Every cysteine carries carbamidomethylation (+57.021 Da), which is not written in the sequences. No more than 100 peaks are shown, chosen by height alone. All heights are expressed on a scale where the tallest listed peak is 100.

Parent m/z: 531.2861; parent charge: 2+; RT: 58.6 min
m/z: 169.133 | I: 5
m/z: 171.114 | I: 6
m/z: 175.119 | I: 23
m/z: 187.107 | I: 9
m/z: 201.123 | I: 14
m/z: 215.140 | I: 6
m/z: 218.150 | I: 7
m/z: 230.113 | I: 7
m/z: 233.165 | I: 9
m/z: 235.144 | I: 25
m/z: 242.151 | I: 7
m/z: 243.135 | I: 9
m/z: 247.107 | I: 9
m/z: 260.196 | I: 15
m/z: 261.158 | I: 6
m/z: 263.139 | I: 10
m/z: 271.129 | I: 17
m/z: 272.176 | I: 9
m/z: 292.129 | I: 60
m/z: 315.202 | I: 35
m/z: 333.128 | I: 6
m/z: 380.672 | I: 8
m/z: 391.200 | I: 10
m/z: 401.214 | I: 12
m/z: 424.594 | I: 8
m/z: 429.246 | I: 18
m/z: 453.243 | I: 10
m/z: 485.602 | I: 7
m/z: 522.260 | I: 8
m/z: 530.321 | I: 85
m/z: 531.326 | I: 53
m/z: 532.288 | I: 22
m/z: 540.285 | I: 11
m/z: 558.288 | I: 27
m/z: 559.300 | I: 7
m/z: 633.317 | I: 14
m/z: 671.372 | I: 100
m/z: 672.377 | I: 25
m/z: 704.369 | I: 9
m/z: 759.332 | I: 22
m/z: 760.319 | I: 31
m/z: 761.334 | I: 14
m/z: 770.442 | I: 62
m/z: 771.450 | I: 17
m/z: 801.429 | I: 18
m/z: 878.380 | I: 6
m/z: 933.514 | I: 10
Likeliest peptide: GAYVIENPAK, probability 99%
Modified residues: none | Molecular formula: C48H76N12O15 | Theoretical neutral mass: 1060.5553 Da | Mass error: +2.2 ppm | Intensity explained: 47% | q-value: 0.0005 | Protein match: Succinate--CoA ligase [ADP-forming] subunit alpha (sucD, O67547) | Residues: 272-281 | Taxon: Aquifex aeolicus | Peptide ends: one end was not made by the enzyme
Annotation: [(201.123, "y2-17"), (215.140, "int(IE-28)"), (218.150, "y2"), (235.144, "int(YV-28)"), (243.135, "int(IE)"), (263.139, "int(YV)"), (292.129, "b3"), (315.202, "y3"), (391.200, "b4"), (429.246, "y4"), (558.288, "y5"), (671.372, "y6"), (672.377, "y6 iso1"), (770.442, "y7"), (771.450, "y7 iso1")]

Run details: The origin of the sample is Aquifex aeolicus. Conditions of this sample: strain: VF5; material: cells; medium: SME mineral medium with thiosulfate under H2/CO2; time: late exponential phase; extract: total protein extract (5% SDS), S-Trap digestion. Proteolysis: trypsin. The measurements used Q Exactive as the mass spectrometer and HCD for fragmentation.